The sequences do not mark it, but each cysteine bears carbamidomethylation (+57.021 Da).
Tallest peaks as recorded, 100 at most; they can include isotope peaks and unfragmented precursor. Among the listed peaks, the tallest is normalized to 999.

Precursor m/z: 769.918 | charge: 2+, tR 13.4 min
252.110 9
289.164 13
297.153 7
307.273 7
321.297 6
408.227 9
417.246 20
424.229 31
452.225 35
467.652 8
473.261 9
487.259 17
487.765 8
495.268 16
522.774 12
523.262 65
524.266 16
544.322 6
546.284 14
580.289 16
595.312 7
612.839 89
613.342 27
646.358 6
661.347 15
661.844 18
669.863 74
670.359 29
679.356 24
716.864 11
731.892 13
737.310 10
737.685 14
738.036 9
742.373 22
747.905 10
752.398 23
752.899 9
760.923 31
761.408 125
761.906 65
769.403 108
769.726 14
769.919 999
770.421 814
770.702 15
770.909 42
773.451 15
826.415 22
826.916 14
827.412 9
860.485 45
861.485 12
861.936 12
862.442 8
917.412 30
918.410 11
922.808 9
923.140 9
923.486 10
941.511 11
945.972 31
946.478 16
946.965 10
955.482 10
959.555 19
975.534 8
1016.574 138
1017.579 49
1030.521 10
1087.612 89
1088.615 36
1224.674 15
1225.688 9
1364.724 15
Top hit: SLNHAGVSKVEIER
Confidence: 0.99
Mods: none | Intensity explained: 81% | Cleavages seen: 10 of 13 | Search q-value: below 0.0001 | Protein match: Small ribosomal subunit protein uS3 (rpsC, Q1D769) | Species: Myxococcus xanthus
Peak assignments:
769.919,precursor²⁺
770.421,precursor²⁺ 13C
1016.574,y9
761.408,precursor-NH3²⁺
612.839,y11²⁺
1087.612,y10
669.863,y12²⁺
523.262,b5
761.906,precursor-NH3²⁺ 13C
1017.579,y9 13C
860.485,y7
1088.615,y10 13C
452.225,b4
424.229,a4
670.359,y12²⁺ 13C
613.342,y11²⁺ 13C
679.356,b7
417.246,y3
959.555,y8
524.266,b5 13C
580.289,b6
495.268,a5
661.347,b7-H2O
1224.674,y11
773.451,y6
1364.724,b13
546.284,y4
861.485,y7 13C
252.110,internal NH
975.534,b10-H2O
297.153,b3-H2O

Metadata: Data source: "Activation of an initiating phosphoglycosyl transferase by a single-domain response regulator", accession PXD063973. Derived from Myxococcus xanthus DK 1622. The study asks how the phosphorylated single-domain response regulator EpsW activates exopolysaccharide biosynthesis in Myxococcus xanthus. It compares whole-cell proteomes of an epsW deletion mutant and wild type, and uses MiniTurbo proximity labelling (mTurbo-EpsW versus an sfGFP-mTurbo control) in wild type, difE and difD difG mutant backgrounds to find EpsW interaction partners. The sample: strain: DK1622 background; material: cells. The digesting enzyme was trypsin. Precursors were fragmented using HCD; instrument: Orbitrap Exploris 480.